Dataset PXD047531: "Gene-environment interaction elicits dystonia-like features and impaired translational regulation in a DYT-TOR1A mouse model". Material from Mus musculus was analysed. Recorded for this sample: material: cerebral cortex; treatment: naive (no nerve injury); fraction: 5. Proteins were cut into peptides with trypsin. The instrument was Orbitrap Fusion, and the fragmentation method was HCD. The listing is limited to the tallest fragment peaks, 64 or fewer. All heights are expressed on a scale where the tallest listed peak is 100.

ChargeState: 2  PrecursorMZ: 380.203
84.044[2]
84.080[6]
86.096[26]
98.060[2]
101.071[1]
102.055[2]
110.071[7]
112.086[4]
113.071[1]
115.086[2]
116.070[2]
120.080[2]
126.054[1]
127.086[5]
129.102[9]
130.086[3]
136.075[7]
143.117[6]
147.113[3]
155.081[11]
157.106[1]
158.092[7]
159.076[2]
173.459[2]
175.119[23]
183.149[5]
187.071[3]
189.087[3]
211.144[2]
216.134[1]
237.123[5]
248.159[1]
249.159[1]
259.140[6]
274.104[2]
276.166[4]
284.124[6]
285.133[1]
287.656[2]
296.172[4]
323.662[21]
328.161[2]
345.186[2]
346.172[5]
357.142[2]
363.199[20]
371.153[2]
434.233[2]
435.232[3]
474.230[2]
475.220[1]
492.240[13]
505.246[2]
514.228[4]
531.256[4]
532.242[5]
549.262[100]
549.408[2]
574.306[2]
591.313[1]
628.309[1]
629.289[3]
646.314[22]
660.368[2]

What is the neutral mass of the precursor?
It is 758.391 Da, since (m/z − 1.00728) × 2 gives that value.

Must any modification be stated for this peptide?
Modifications to report: none.

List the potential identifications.
LPGESTR - confident, 99%

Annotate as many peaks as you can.
549.262  y5
86.096  L/I immonium
175.119  y1
646.314  y6
323.662  y6(2+)
363.199  y3
492.240  y4
155.081  int PG
158.092  y1-NH3
259.140  y2-NH3
284.124  int PGE
346.172  y3-NH3
183.149  a2
127.086  int PG-CO
531.256  y5-H2O
112.086  R-NH3 immonium
276.166  y2
629.289  y6-NH3
187.071  int GE
189.087  int ST
84.044  E-H2O immonium
474.230  y4-H2O
211.144  b2
102.055  E immonium
371.153  int PGES
159.076  int GE-CO
345.186  y3-H2O
274.104  int GES
628.309  y6-H2O